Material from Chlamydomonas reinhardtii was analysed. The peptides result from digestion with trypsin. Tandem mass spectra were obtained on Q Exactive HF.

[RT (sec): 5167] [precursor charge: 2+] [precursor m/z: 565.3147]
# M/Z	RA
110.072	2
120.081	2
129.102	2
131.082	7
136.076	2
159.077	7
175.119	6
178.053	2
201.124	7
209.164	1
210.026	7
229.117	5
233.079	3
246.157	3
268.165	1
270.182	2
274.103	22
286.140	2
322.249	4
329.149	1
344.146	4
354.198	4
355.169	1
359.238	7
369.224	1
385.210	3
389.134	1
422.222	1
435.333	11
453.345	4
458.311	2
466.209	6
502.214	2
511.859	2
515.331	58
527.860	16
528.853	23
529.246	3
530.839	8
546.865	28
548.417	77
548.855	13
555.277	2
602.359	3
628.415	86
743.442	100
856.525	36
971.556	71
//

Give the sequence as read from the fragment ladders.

Precursor m/z 565.3147 at 2+ works out to 1128.615 Da neutral mass.

y ladder (C-terminus first), start = water + proton (19.018):
y1 175.119: +156.101 = R
y2 246.157: +71.038 = A
y3 359.238: +113.081 = L/I
y4 458.311: +99.073 = V
y5 515.331: +57.020 = G
y6 628.415: +113.084 = L/I
y7 743.442: +115.027 = D
y8 856.525: +113.083 = L/I
y9 971.556: +115.031 = D
Beyond the last y ion, up to the whole peptide (MH+): 158.07 = a gap that could be A + S, or G + T

Series: b; read from: N-terminus; start: a proton (1.007):
b2 159.077: +158.070 = a gap that could be A + S, or G + T
b3 274.103: +115.026 = D
b5 502.214: +228.111 = a gap that could be D + L/I, or E + V, or M + P

Sequence with mass gaps: [158.070 Da]DLDLGVLAR. Leu and Ile weigh the same, so both are written L.

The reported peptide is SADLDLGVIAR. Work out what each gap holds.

The gap of 158.070 is SA, calculated 158.069.
The peptide's calculated mass is 1128.614 Da.

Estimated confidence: 0.99
Fragment matches: 175.119 y(1), 246.157 y(2), 359.238 y(3), 458.311 y(4), 515.331 y(5), 628.415 y(6), 743.442 y(7), 856.525 y(8), 971.556 y(9), 159.077 b(2), 274.103 b(3), 502.214 b(5), 131.082 a(2), 201.124 int. DL-CO, 229.117 int. DL, 270.182 int. LGV, 286.140 int. DLG, 344.146 int. DLD, 385.210 int. DLGV